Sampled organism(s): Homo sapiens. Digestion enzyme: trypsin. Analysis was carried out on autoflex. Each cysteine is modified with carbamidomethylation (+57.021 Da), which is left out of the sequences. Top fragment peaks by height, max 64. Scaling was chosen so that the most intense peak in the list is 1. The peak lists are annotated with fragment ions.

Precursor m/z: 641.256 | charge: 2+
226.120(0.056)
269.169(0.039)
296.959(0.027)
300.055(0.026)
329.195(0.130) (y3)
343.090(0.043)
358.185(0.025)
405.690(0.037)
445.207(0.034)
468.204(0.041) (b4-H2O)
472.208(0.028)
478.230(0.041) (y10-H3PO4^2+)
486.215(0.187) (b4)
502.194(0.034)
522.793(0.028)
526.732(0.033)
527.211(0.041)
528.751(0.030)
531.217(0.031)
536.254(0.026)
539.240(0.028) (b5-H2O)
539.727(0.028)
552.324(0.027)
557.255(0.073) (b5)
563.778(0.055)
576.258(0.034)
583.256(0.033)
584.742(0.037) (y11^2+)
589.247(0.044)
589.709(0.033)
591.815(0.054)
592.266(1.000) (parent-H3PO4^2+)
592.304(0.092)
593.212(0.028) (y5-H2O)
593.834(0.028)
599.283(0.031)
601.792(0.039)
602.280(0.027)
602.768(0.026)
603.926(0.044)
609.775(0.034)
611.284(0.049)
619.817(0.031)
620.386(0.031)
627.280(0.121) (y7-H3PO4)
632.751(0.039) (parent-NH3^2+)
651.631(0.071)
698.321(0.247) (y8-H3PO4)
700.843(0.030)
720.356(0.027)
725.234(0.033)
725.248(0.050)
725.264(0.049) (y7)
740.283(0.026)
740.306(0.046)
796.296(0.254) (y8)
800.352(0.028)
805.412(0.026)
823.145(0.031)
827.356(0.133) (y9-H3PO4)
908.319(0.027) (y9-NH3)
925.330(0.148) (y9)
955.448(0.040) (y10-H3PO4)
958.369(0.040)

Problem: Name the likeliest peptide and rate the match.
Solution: (ac)-ADKEAGGS(ph)DGPR
Confidence: 0.99
Lower-ranked matches: none in contention

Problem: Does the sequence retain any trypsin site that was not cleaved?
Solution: 1 skipped, after K3.

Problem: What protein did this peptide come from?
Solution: Heat shock 70 kDa protein 12A (HSPA12A, O43301), residues 2 to 13.

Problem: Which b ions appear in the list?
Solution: b4 and b5.

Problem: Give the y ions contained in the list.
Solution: y3, y7, y8, y9 and y11.